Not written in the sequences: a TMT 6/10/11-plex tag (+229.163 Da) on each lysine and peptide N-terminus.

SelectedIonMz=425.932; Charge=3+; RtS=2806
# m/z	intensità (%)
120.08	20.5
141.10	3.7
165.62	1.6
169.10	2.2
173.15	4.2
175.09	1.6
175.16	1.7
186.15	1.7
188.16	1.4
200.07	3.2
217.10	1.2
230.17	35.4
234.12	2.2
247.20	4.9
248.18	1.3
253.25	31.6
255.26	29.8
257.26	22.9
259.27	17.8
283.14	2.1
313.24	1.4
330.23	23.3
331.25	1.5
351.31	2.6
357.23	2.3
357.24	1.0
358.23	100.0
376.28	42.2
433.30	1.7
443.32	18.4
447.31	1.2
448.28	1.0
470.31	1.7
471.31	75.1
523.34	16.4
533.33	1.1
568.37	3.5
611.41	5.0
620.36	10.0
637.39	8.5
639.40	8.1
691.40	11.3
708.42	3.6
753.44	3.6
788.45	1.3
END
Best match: QLPANFK
Probability correct: 99%
Mods: only the fixed ones
Measured neutral mass: 1274.774 Da
Peaks accounted for:
120.08	Imm-F
141.10	internal PA-CO
169.10	internal PA
230.17	whole tag
283.14	internal PAN
330.23	a(1)
358.23	b(1)
376.28	y(1)
443.32	a(2)
471.31	b(2)
523.34	y(2)
568.37	b(3)
611.41	a(4)
620.36	y(3)-NH3
637.39	y(3)
639.40	b(4)
691.40	y(4)-NH3
708.42	y(4)
753.44	b(5)
788.45	y(5)-NH3

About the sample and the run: The sample material stems from Lathyrus oleraceus subsp. oleraceus. The sample was digested using trypsin. The instrument in this experiment was Q Exactive.